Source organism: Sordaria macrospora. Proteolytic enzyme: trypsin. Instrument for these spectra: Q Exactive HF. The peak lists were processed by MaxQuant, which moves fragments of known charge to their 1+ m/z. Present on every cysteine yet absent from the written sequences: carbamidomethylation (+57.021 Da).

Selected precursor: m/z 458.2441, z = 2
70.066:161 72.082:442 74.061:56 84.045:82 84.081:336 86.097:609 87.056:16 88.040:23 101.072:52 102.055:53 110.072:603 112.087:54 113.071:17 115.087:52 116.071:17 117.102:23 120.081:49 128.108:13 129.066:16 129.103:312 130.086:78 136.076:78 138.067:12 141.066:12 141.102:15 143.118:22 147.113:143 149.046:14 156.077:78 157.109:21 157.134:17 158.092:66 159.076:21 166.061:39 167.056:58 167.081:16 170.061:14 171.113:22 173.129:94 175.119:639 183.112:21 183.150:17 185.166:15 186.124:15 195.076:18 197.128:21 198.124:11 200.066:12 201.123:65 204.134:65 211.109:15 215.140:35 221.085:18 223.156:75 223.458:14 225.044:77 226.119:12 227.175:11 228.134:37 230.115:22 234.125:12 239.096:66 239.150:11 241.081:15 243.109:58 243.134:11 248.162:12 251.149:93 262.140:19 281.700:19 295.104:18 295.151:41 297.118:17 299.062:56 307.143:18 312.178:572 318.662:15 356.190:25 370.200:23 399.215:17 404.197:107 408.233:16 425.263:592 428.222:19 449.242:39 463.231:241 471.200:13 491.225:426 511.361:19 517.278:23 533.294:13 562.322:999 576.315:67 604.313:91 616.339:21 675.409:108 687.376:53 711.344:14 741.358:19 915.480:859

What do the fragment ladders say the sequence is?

Precursor neutral mass is 914.474 Da (m/z 458.2441, charge state 2+).

From the C-terminus, the y series, with water plus one proton (19.018) as its origin:
y1 175.119: +156.101 = R
y2 312.178: +137.059 = H
y3 425.263: +113.085 = L/I
y4 562.322: +137.059 = H
y5 675.409: +113.087 = L/I
Delta (MH+ - last y): 240.07 = an unread stretch

b ions read from the N-terminal end; the starting point is a proton (1.007):
b ion 241.081: +240.074 = an unread stretch
b ion 491.225: +250.144 = a gap that could be H + L/I
b ion 604.313: +113.088 = L/I
Subtracting water and the last b ion from MH+: 293.16 = a gap that could be H + R

Reading, N- to C-terminus: [240.074 Da]LHLHR (unresolved stretches are given as masses). Read L as L or I.

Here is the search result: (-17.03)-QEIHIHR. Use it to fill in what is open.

(-17.03)-QE weighs 240.075, for the gap of 240.074.
Calculated mass 914.472 Da; observed 914.474 Da.

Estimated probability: 99%
Peak annotations:
ion	m/z
y1+	175.12
y2+	312.18
y3+	425.26
y4+	562.32
y5+	675.41
b2+	241.08
b4+	491.23
b5+	604.31
y1-H2O+	157.11
y1-NH3+	158.09
y2-NH3+	295.15
y3-NH3+	408.23
a1+	84.05
a4+	463.23
a5+	576.32
precursor-H2O++	449.24
precursor+	915.48
internal EI-CO	215.14
internal IH-CO	223.16
internal EI	243.13
internal IH	251.15
immonium L/I	86.10
immonium Q	101.07
immonium E	102.06
immonium H	110.07
immonium R-NH3	112.09